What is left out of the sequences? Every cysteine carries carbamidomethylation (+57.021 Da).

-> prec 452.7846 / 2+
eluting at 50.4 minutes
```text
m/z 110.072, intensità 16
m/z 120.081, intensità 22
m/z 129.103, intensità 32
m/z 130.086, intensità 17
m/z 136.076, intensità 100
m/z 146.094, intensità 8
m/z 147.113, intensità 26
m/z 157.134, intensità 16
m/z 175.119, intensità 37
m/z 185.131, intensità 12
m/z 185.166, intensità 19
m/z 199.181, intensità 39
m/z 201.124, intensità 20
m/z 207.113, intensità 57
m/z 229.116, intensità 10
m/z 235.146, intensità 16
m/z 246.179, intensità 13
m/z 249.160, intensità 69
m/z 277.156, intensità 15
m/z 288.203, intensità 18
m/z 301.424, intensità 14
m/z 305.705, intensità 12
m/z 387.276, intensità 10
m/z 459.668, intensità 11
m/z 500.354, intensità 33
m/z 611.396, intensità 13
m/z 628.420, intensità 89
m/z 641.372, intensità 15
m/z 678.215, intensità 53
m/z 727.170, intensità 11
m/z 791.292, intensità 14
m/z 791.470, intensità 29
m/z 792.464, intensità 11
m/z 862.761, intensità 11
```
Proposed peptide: LYQLVIR
P(correct): 0.75
Could also be: IYQLVLR 0.20
Leucine and isoleucine cannot be told apart here.
Precursor neutral mass: 903.555 Da
Explained peaks under the best match: 136.076 [immonium Y] | 175.119 [y(1)] | 249.160 [a(2)] | 277.156 [b(2)] | 288.203 [y(2)] | 387.276 [y(3)] | 500.354 [y(4)] | 611.396 [y(5)-NH3] | 628.420 [y(5)] | 791.470 [y(6)]

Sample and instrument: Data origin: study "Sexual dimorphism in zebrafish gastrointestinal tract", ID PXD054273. Source species: Danio rerio. Recorded for this sample: material: gastrointestinal tract. Peptides were produced with trypsin as the protease. Note that the data were acquired on Q Exactive HF with HCD fragmentation.